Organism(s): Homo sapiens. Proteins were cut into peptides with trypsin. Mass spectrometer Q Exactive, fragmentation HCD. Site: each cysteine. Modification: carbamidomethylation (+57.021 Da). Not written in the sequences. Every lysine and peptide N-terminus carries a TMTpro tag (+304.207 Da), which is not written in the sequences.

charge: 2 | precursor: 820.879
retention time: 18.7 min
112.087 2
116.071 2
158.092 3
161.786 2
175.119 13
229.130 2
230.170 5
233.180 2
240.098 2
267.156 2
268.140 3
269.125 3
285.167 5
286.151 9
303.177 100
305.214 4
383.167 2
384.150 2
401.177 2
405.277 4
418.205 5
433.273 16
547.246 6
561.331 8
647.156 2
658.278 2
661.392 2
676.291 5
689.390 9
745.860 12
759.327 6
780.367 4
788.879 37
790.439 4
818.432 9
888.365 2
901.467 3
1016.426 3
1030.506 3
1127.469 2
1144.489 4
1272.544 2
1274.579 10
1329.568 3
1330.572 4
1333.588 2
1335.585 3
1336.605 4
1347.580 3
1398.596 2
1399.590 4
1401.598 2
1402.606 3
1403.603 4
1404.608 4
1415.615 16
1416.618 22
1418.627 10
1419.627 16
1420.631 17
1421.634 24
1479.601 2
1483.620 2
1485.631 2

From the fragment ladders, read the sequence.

The precursor ion at m/z 820.879 carries charge 2+, so its neutral mass is 1639.743 Da.

Stepping through the y ions from the C-terminus, beginning from water plus a proton (19.018):
y1 175.119: +156.101 = R
y2 303.177: +128.058 = Q
y3 418.205: +115.028 = D
y4 547.246: +129.041 = E
y5 676.291: +129.045 = E
From: last y ion; to: whole peptide (MH+); difference: 964.46 = an unassigned stretch

b ladder (N-terminus first), start = proton (1.007):
b1 433.273: +432.266 = Q with the terminal +304.21
b2 561.331: +128.058 = Q
b3 689.390: +128.059 = Q
b4 818.432: +129.042 = E

Given the precursor mass, the b ion at 818.432 and the y ion at 676.291 break bonds that are 147.03 apart: M(+15.99)

Peptide matched to the spectrum: QQQEM(ox)EEDQR, computed mass 1639.743 Da.

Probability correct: 0.99
Peak annotations: [(112.087, "imm R-NH3"), (158.092, "y1-NH3"), (175.119, "y1"), (285.167, "y2-H2O"), (286.151, "y2-NH3"), (303.177, "y2"), (305.214, "whole tag"), (401.177, "y3-NH3"), (405.277, "a1"), (418.205, "y3"), (433.273, "b1"), (547.246, "y4"), (561.331, "b2"), (658.278, "y5-H2O"), (661.392, "a3"), (676.291, "y5"), (689.390, "b3"), (759.327, "y6-CH4SO"), (788.879, "precursor-CH4SO²⁺"), (790.439, "a4"), (818.432, "b4"), (888.365, "y7-CH4SO"), (901.467, "b5-CH4SO"), (1016.426, "y8-CH4SO"), (1030.506, "b6-CH4SO"), (1144.489, "y9-CH4SO"), (1274.579, "b8-CH4SO")]